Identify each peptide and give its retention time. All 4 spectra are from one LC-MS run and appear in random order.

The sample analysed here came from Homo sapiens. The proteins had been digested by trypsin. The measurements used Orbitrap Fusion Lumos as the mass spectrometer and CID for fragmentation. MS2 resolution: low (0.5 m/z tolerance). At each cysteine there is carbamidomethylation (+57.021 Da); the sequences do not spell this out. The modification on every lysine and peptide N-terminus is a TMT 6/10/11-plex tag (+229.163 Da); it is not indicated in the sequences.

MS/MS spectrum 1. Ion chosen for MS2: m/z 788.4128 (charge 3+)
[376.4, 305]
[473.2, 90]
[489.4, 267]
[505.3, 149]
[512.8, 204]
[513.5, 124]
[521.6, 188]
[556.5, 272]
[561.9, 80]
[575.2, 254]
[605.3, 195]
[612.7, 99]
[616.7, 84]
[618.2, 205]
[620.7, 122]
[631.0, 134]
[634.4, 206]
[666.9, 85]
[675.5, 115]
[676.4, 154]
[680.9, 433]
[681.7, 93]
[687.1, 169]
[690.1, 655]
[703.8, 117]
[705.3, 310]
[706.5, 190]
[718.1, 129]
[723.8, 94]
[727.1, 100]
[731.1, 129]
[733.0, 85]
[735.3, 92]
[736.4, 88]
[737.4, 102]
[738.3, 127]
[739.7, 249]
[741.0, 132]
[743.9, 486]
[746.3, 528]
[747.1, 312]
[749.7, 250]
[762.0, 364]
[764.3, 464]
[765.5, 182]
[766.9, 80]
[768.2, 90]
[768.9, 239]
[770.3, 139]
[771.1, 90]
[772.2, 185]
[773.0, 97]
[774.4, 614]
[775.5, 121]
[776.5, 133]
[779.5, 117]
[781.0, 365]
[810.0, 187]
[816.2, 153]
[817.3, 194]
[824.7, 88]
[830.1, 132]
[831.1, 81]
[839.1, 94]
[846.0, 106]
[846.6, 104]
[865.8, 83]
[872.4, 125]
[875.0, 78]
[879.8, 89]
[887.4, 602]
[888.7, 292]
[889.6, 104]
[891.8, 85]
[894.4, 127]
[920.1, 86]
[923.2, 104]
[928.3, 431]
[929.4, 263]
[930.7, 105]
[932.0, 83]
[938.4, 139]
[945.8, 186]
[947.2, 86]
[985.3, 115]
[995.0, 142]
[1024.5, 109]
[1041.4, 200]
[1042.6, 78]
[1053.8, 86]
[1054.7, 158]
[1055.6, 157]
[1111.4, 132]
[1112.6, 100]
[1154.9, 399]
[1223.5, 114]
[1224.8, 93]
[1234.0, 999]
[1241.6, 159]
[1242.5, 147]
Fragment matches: 376.4 y1 | 489.4 y2 | 618.2 y3 | 705.3 y4 | 872.4 y5 | 561.9 y7^2 | 605.3 y8^2 | 846.6 y13^2 | 575.2 b3 | 928.3 b7 | 1041.4 b8 | 1241.6 b10 | 690.1 b11^2 | 746.3 b12^2 | 830.1 b13^2 | 774.4 y5-H3PO4 | 887.4 y6-H3PO4 | 762.0 y12-H3PO4^2 | 680.9 b11-H2O^2 | 781.0 b13-H3PO4^2 | 775.5 y5-H3PO4 isotope | 929.4 b7 isotope | 1242.5 b10 isotope
Assignment: SEEPAGQILSHLS[Phospho]SELK (90%); alternatively SEEPAGQILSHLSS[Phospho]ELK (5%)
The fragments leave the site open.
Elution time: 94.4 minutes

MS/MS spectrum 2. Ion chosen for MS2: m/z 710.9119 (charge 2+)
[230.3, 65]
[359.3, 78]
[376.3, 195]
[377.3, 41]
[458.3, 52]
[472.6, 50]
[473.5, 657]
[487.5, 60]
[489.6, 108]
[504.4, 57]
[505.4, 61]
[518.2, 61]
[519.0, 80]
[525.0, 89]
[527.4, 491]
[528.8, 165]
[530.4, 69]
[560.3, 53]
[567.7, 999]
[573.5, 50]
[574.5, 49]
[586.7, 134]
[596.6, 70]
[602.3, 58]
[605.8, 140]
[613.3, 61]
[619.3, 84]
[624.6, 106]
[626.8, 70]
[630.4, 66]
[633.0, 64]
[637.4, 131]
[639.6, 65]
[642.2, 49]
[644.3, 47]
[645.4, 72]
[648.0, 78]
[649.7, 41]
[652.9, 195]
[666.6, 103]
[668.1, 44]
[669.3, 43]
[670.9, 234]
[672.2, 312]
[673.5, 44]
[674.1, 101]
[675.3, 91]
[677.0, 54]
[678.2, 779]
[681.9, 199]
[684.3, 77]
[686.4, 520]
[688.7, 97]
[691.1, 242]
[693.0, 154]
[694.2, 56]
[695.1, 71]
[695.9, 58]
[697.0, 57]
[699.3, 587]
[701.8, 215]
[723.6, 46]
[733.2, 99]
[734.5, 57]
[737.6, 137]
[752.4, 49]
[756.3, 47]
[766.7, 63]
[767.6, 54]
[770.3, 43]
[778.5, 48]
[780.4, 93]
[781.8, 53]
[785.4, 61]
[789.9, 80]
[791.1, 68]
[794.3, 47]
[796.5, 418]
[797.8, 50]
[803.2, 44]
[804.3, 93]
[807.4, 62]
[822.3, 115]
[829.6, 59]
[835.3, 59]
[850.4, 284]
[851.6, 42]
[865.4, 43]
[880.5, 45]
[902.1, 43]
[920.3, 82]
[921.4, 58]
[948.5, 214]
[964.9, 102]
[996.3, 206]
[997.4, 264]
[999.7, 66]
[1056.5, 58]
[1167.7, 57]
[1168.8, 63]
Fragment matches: 376.3 y1 | 473.5 y2 | 586.7 y3 | 699.3 y4 | 796.5 y5 | 458.3 b2 | 948.5 b6 | 865.4 y6-H3PO4 | 527.4 b3-H3PO4 | 737.6 b5-H3PO4 | 850.4 b6-H3PO4 | 701.8 precursor-H2O^2 | 377.3 y1 isotope | 851.6 b6-H3PO4 isotope
Assignment: EVS[Phospho]PLLPK (99%)
Elution time: 74.1 minutes

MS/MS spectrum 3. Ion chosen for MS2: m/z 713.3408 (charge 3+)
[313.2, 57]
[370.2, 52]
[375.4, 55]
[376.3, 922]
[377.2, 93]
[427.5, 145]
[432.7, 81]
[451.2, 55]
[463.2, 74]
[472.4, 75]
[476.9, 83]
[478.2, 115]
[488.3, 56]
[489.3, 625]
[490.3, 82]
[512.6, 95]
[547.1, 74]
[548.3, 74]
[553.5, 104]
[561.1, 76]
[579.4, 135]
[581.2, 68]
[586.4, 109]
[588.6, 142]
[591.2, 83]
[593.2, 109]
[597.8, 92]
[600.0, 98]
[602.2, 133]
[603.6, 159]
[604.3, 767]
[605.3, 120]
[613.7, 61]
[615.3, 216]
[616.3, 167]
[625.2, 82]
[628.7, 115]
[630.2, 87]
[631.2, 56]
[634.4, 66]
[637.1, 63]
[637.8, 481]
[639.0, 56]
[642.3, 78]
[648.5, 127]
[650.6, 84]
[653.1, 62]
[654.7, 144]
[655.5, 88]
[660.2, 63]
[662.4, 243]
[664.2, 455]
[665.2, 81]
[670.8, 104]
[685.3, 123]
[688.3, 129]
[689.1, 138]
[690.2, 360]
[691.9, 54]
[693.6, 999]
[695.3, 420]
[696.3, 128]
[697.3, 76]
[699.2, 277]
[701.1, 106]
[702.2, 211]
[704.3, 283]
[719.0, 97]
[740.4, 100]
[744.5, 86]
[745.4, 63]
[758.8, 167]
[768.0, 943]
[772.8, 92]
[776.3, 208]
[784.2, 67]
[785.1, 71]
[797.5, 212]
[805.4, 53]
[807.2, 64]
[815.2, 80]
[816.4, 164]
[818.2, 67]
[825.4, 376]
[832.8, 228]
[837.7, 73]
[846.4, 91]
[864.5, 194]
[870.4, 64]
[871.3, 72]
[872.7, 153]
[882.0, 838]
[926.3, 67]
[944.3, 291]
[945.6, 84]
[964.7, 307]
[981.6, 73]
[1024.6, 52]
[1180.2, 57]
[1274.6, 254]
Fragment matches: 376.3 y1 | 489.3 y2 | 604.3 y3 | 864.5 y5 | 597.8 y9^2 | 815.2 b5 | 944.3 b6 | 602.2 b9^2 | 1274.6 b10 | 637.8 b10^2 | 768.0 b12^2 | 825.4 b13^2 | 882.0 b14^2 | 472.4 y2-NH3 | 586.4 y3-H2O | 846.4 b6-H3PO4 | 926.3 b6-H2O | 553.5 b9-H3PO4^2 | 593.2 b9-H2O^2 | 628.7 b10-H2O^2 | 702.2 b11-H2O^2 | 719.0 b12-H3PO4^2 | 758.8 b12-H2O^2 | 776.3 b13-H3PO4^2 | 816.4 b13-H2O^2 | 832.8 b14-H3PO4^2 | 662.4 y10^2 or b11-H3PO4^2 | 377.2 y1 isotope | 490.3 y2 isotope | 605.3 y3 isotope
Assignment: S[Phospho]MGETESGDAFLDLK (95%); alternatively SMGET[Phospho]ESGDAFLDLK (5%)
The fragments leave the site open.
Elution time: 94.3 minutes

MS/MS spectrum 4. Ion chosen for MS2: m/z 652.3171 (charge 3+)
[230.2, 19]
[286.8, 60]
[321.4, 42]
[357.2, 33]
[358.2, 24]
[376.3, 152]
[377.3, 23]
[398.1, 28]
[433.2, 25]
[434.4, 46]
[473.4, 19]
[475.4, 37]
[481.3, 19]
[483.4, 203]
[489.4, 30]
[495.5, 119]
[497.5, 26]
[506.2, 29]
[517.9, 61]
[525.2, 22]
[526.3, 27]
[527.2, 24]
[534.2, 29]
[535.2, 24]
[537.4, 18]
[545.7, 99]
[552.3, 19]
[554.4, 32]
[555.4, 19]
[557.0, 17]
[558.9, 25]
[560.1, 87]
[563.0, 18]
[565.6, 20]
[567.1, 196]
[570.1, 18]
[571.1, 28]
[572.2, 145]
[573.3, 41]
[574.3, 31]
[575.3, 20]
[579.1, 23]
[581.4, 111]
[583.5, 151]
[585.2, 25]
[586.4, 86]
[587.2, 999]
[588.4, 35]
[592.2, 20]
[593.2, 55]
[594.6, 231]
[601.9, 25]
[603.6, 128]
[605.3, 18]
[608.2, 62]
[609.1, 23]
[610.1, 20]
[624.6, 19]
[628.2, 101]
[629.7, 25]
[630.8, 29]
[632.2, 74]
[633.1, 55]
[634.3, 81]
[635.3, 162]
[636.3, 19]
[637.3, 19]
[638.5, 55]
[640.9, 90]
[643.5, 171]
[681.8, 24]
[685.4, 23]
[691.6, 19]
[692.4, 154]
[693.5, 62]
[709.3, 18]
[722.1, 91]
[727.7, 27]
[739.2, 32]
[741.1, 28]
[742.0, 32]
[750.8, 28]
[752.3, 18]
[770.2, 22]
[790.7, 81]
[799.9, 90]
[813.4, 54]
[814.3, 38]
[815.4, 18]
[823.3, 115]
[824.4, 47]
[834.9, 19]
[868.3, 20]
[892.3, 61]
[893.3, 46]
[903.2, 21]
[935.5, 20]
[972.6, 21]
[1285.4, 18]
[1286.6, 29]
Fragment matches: 376.3 y1 | 475.4 y2 | 572.2 y3 | 739.2 y4 | 483.4 y6^2 | 567.1 y7^2 | 632.2 y8^2 | 681.8 y9^2 | 593.2 b3 | 823.3 b5 | 790.7 b11^2 | 554.4 y3-H2O | 517.9 y7-H3PO4^2 | 583.5 y8-H3PO4^2 | 495.5 b7-H3PO4^2 | 560.1 b8-H3PO4^2 | 1285.4 b9-H3PO4 | 643.5 b9-H3PO4^2 | 692.4 b4 or b9^2 | 377.3 y1 isotope | 573.3 y3 isotope | 824.4 b5 isotope
Assignment: SYIVMS[Phospho]PES[Phospho]PVK (99%)
Elution time: 77.8 minutes